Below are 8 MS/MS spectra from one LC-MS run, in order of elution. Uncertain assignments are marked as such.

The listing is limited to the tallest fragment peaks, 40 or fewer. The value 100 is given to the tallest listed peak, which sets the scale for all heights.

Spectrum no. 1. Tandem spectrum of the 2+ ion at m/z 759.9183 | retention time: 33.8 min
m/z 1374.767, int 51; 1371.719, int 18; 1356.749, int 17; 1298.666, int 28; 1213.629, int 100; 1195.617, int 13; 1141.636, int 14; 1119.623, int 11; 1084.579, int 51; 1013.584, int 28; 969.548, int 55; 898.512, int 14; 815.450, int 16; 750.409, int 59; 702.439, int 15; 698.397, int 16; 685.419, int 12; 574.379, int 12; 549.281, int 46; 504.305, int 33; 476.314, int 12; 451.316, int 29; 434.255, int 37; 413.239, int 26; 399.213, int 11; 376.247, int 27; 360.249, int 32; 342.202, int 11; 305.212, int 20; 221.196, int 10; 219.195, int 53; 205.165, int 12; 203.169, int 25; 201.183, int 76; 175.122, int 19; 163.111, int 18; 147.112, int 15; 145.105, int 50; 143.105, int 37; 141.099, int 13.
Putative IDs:
- [+304.2054]-EDATVSIVHSR picked at isotope +1	0.99
Stretches of unproven order: T4-V5, S6-V8, H9-S10
Labelled peaks:
m/z 1374.767, int 51 ?; 1371.719, int 18 ?; 1356.749, int 17 ?; 1298.666, int 28 ?; 1213.629, int 100 ?; 1195.617, int 13 ?; 1141.636, int 14 ?; 1119.623, int 11 b8; 1084.579, int 51 y10; 1013.584, int 28 ?; 969.548, int 55 y9; 898.512, int 14 y8; 815.450, int 16 ?; 750.409, int 59 prec-H2O^2; 702.439, int 15 ?; 698.397, int 16 y6; 685.419, int 12 ?; 574.379, int 12 ?; 549.281, int 46 b2; 504.305, int 33 ?; 476.314, int 12 ?; 451.316, int 29 ?; 434.255, int 37 b1; 413.239, int 26 ?; 399.213, int 11 y3; 376.247, int 27 ?; 360.249, int 32 ?; 342.202, int 11 ?; 305.212, int 20 whole tag; 221.196, int 10 ?; 219.195, int 53 ?; 205.165, int 12 ?; 203.169, int 25 ?; 201.183, int 76 ?; 175.122, int 19 y1; 163.111, int 18 ?; 147.112, int 15 ?; 145.105, int 50 ?; 143.105, int 37 ?; 141.099, int 13 ?.

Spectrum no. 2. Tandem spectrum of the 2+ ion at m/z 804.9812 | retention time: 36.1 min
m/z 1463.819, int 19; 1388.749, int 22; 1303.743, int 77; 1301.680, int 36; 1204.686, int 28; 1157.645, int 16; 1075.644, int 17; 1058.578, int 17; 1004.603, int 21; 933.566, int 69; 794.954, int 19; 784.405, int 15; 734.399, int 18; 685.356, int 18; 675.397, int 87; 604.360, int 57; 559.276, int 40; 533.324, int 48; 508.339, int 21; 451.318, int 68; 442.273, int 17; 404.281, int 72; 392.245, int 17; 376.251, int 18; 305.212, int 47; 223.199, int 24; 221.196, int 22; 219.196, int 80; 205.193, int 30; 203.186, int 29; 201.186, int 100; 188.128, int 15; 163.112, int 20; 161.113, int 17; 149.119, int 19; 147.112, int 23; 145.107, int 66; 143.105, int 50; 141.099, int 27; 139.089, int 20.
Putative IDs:
- [+304.2054]-VEAAPATNVK[+304.2054] picked at isotope +1	0.99
Stretches of unproven order: P5-N8
Labelled peaks:
m/z 1463.819, int 19 ?; 1388.749, int 22 ?; 1303.743, int 77 ?; 1301.680, int 36 ?; 1204.686, int 28 y9; 1157.645, int 16 b9; 1075.644, int 17 y8; 1058.578, int 17 b8; 1004.603, int 21 y7; 933.566, int 69 y6; 794.954, int 19 ?; 784.405, int 15 ?; 734.399, int 18 ?; 685.356, int 18 ?; 675.397, int 87 b4; 604.360, int 57 b3; 559.276, int 40 ?; 533.324, int 48 b2; 508.339, int 21 ?; 451.318, int 68 y1; 442.273, int 17 ?; 404.281, int 72 b1; 392.245, int 17 ?; 376.251, int 18 ?; 305.212, int 47 whole tag; 223.199, int 24 ?; 221.196, int 22 ?; 219.196, int 80 ?; 205.193, int 30 ?; 203.186, int 29 ?; 201.186, int 100 ?; 188.128, int 15 ?; 163.112, int 20 ?; 161.113, int 17 ?; 149.119, int 19 ?; 147.112, int 23 ?; 145.107, int 66 ?; 143.105, int 50 ?; 141.099, int 27 ?; 139.089, int 20 ?.

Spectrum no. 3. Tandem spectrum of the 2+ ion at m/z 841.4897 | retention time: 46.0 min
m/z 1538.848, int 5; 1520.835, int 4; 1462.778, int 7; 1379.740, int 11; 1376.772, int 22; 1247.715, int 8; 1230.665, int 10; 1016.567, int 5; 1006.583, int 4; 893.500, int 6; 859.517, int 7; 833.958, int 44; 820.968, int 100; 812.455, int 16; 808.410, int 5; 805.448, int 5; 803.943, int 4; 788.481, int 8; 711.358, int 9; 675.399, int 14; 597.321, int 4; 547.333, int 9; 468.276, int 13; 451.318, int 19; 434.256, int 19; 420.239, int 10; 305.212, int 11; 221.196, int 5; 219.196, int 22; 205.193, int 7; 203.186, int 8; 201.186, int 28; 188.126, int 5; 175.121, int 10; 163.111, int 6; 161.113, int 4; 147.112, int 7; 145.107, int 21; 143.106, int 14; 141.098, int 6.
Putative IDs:
- [+304.2054]-ELQLAQQDK[+304.2054] picked at isotope +1	0.99
Stretches of unproven order: L2-Q3, Q6-D8
Labelled peaks:
m/z 1538.848, int 5 ?; 1520.835, int 4 ?; 1462.778, int 7 ?; 1379.740, int 11 ?; 1376.772, int 22 ?; 1247.715, int 8 y8; 1230.665, int 10 b8; 1016.567, int 5 ?; 1006.583, int 4 y6; 893.500, int 6 y5; 859.517, int 7 b5; 833.958, int 44 ?; 820.968, int 100 ?; 812.455, int 16 ?; 808.410, int 5 ?; 805.448, int 5 ?; 803.943, int 4 ?; 788.481, int 8 b4; 711.358, int 9 ?; 675.399, int 14 b3; 597.321, int 4 ?; 547.333, int 9 ?; 468.276, int 13 ?; 451.318, int 19 y1; 434.256, int 19 b1; 420.239, int 10 ?; 305.212, int 11 whole tag; 221.196, int 5 ?; 219.196, int 22 ?; 205.193, int 7 ?; 203.186, int 8 ?; 201.186, int 28 ?; 188.126, int 5 ?; 175.121, int 10 ?; 163.111, int 6 ?; 161.113, int 4 ?; 147.112, int 7 ?; 145.107, int 21 ?; 143.106, int 14 ?; 141.098, int 6 ?.

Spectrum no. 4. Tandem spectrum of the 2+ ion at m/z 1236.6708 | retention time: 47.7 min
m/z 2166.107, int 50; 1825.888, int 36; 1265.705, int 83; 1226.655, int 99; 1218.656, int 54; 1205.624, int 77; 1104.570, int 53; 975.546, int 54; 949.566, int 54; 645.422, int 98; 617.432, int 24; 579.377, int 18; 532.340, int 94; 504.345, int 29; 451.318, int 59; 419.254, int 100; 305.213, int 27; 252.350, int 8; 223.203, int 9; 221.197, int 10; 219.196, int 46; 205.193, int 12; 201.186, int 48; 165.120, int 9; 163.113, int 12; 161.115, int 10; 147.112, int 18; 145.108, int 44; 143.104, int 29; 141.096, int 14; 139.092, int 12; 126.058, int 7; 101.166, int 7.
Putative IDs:
- [+304.2054]-NLISQDETPTASTTQQK[+304.2054] picked at isotope +2	0.99
Stretches of unproven order: S4-D6, P9-Q15
Labelled peaks:
m/z 2166.107, int 50 ?; 1825.888, int 36 y14; 1265.705, int 83 y9; 1226.655, int 99 prec-H2O^2; 1218.656, int 54 ?; 1205.624, int 77 b8; 1104.570, int 53 b7; 975.546, int 54 b6; 949.566, int 54 ?; 645.422, int 98 b3; 617.432, int 24 a3; 579.377, int 18 y2; 532.340, int 94 b2; 504.345, int 29 a2; 451.318, int 59 y1; 419.254, int 100 b1; 305.213, int 27 whole tag; 252.350, int 8 ?; 223.203, int 9 ?; 221.197, int 10 ?; 219.196, int 46 ?; 205.193, int 12 ?; 201.186, int 48 ?; 165.120, int 9 ?; 163.113, int 12 ?; 161.115, int 10 ?; 147.112, int 18 ?; 145.108, int 44 ?; 143.104, int 29 ?; 141.096, int 14 ?; 139.092, int 12 ?; 126.058, int 7 ?; 101.166, int 7 ?.

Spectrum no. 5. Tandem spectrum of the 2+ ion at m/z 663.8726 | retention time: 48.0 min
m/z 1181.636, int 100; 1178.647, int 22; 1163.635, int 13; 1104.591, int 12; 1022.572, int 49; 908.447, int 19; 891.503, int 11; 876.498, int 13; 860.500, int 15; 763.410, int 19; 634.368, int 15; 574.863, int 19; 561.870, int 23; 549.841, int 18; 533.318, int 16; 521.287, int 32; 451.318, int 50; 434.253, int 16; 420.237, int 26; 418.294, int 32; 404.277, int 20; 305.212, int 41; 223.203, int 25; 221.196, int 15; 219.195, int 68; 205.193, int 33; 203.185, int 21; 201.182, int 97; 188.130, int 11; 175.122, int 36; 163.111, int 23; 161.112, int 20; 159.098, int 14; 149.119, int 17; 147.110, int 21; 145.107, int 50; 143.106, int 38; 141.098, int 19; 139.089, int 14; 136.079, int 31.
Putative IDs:
- [+304.2054]-IIAEEYQR picked at isotope +1	0.40
Labelled peaks:
m/z 1181.636, int 100 ?; 1178.647, int 22 ?; 1163.635, int 13 ?; 1104.591, int 12 ?; 1022.572, int 49 ?; 908.447, int 19 y7; 891.503, int 11 ?; 876.498, int 13 ?; 860.500, int 15 b5; 763.410, int 19 ?; 634.368, int 15 ?; 574.863, int 19 ?; 561.870, int 23 ?; 549.841, int 18 ?; 533.318, int 16 ?; 521.287, int 32 ?; 451.318, int 50 ?; 434.253, int 16 ?; 420.237, int 26 ?; 418.294, int 32 b1; 404.277, int 20 ?; 305.212, int 41 whole tag; 223.203, int 25 ?; 221.196, int 15 ?; 219.195, int 68 ?; 205.193, int 33 ?; 203.185, int 21 ?; 201.182, int 97 ?; 188.130, int 11 ?; 175.122, int 36 y1; 163.111, int 23 ?; 161.112, int 20 ?; 159.098, int 14 ?; 149.119, int 17 ?; 147.110, int 21 ?; 145.107, int 50 ?; 143.106, int 38 ?; 141.098, int 19 ?; 139.089, int 14 ?; 136.079, int 31 ?.

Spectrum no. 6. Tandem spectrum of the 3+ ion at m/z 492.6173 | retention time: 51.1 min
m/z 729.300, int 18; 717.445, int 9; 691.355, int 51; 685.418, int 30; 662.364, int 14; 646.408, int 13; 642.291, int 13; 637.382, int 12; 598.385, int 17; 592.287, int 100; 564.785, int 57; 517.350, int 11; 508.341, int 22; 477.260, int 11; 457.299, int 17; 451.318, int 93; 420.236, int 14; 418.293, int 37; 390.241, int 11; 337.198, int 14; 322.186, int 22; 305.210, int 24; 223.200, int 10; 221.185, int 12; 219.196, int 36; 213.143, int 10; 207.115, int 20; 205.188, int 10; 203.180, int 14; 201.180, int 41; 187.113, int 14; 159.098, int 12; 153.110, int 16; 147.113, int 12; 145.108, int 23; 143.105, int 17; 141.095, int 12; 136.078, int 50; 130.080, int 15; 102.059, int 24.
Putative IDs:
- [+304.2054]-GDDVVSFK[+304.2054] picked at isotope +1	0.99
Stretches of unproven order: G1-D2
Labelled peaks:
m/z 729.300, int 18 ?; 717.445, int 9 ?; 691.355, int 51 b4; 685.418, int 30 y3; 662.364, int 14 ?; 646.408, int 13 ?; 642.291, int 13 ?; 637.382, int 12 ?; 598.385, int 17 y2; 592.287, int 100 b3; 564.785, int 57 ?; 517.350, int 11 ?; 508.341, int 22 ?; 477.260, int 11 b2; 457.299, int 17 ?; 451.318, int 93 y1; 420.236, int 14 ?; 418.293, int 37 ?; 390.241, int 11 ?; 337.198, int 14 ?; 322.186, int 22 ?; 305.210, int 24 whole tag; 223.200, int 10 ?; 221.185, int 12 ?; 219.196, int 36 ?; 213.143, int 10 ?; 207.115, int 20 ?; 205.188, int 10 ?; 203.180, int 14 ?; 201.180, int 41 ?; 187.113, int 14 ?; 159.098, int 12 ?; 153.110, int 16 ?; 147.113, int 12 ?; 145.108, int 23 ?; 143.105, int 17 ?; 141.095, int 12 ?; 136.078, int 50 ?; 130.080, int 15 ?; 102.059, int 24 ?.

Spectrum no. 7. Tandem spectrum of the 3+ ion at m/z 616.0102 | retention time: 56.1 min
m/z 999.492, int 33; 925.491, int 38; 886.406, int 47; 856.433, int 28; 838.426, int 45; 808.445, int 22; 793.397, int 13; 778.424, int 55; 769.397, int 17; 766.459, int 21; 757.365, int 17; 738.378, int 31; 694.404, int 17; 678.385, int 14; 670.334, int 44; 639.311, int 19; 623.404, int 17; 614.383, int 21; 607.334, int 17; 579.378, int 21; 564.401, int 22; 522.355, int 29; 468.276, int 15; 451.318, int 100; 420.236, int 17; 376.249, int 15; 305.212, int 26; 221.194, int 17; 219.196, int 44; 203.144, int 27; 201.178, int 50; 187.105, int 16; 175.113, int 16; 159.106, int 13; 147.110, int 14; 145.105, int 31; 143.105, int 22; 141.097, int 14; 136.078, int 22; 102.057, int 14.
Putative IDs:
- [+304.2054]-ATATQ[+0.9840]FINN[+0.9840]GAK[+304.2054]	0.95
Stretches of unproven order: T2-Q5
Labelled peaks:
m/z 999.492, int 33 ?; 925.491, int 38 b6; 886.406, int 47 ?; 856.433, int 28 ?; 838.426, int 45 ?; 808.445, int 22 y5; 793.397, int 13 ?; 778.424, int 55 b5; 769.397, int 17 ?; 766.459, int 21 ?; 757.365, int 17 ?; 738.378, int 31 ?; 694.404, int 17 y4; 678.385, int 14 ?; 670.334, int 44 ?; 639.311, int 19 ?; 623.404, int 17 ?; 614.383, int 21 ?; 607.334, int 17 ?; 579.378, int 21 y3; 564.401, int 22 ?; 522.355, int 29 y2; 468.276, int 15 ?; 451.318, int 100 y1; 420.236, int 17 ?; 376.249, int 15 b1; 305.212, int 26 whole tag; 221.194, int 17 ?; 219.196, int 44 ?; 203.144, int 27 ?; 201.178, int 50 ?; 187.105, int 16 ?; 175.113, int 16 ?; 159.106, int 13 ?; 147.110, int 14 ?; 145.105, int 31 ?; 143.105, int 22 ?; 141.097, int 14 ?; 136.078, int 22 ?; 102.057, int 14 ?.

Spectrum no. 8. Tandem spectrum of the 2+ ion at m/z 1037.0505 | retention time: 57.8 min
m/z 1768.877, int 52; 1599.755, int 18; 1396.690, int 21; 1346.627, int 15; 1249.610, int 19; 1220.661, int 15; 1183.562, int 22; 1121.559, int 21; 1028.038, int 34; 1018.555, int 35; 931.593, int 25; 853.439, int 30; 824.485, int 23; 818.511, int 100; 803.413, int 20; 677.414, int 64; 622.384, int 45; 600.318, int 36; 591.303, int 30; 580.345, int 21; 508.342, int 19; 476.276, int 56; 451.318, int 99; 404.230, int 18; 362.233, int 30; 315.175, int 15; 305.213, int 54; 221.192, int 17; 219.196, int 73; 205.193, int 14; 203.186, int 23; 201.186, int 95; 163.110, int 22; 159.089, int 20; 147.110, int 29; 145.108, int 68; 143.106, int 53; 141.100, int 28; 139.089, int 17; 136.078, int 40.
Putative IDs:
- [+304.2054]-GNN[+0.9840]VYGPNQFPEK[+304.2054]	0.98
Stretches of unproven order: V4-Y5, G6-N8, P11-E12
Labelled peaks:
m/z 1768.877, int 52 ?; 1599.755, int 18 ?; 1396.690, int 21 b10; 1346.627, int 15 ?; 1249.610, int 19 b9; 1220.661, int 15 y8; 1183.562, int 22 ?; 1121.559, int 21 b8; 1028.038, int 34 prec-H2O^2; 1018.555, int 35 ?; 931.593, int 25 ?; 853.439, int 30 b5; 824.485, int 23 y4; 818.511, int 100 ?; 803.413, int 20 ?; 677.414, int 64 y3; 622.384, int 45 ?; 600.318, int 36 ?; 591.303, int 30 b3; 580.345, int 21 ?; 508.342, int 19 ?; 476.276, int 56 b2; 451.318, int 99 y1; 404.230, int 18 ?; 362.233, int 30 b1; 315.175, int 15 ?; 305.213, int 54 whole tag; 221.192, int 17 ?; 219.196, int 73 ?; 205.193, int 14 ?; 203.186, int 23 ?; 201.186, int 95 ?; 163.110, int 22 ?; 159.089, int 20 ?; 147.110, int 29 ?; 145.108, int 68 ?; 143.106, int 53 ?; 141.100, int 28 ?; 139.089, int 17 ?; 136.078, int 40 imm(Y).

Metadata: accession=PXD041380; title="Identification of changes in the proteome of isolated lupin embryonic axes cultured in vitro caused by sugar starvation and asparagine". The study covers Lupinus albus and Lupinus mutabilis. The sample: material: embryonic axes; time: 96 h in vitro culture; medium: Heller medium. Digestion protease: trypsin. Instrument used: Q Exactive.